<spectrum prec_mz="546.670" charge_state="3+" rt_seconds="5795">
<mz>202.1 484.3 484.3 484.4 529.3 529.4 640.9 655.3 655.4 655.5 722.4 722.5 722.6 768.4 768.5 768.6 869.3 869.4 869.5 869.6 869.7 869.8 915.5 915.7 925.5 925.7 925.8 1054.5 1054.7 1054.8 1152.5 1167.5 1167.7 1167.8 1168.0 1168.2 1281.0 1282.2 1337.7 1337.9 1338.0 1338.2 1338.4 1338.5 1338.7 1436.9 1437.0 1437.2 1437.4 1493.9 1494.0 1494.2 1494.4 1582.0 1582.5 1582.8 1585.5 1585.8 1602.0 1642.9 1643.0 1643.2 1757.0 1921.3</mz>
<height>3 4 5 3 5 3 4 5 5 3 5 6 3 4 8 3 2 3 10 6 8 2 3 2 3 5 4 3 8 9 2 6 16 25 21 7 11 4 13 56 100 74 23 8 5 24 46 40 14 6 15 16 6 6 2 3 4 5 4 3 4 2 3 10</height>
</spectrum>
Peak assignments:
484.3  y4
1054.8  y9
1167.8  y10 +I
1281.0  y11 +L
1338.0  y12 +G
1437.0  y13 +V
1494.2  y14 +G
202.1  b2 +[+57.0215]-SG
1282.2  y11 M+1
Sequence: [+57.0215]-SGVGLIEIVTKPVLR, 0.70; or something unlisted, 0.30

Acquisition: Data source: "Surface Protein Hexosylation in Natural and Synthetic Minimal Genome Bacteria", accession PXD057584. The study's record names Mycoplasmoides genitalium G37 and Mycoplasma mycoides subsp. capri str. GM12. Proteolysis: trypsin. Spectra from LTQ Orbitrap Velos Pro. Fragment masses are of low resolution, good to about 0.5 m/z.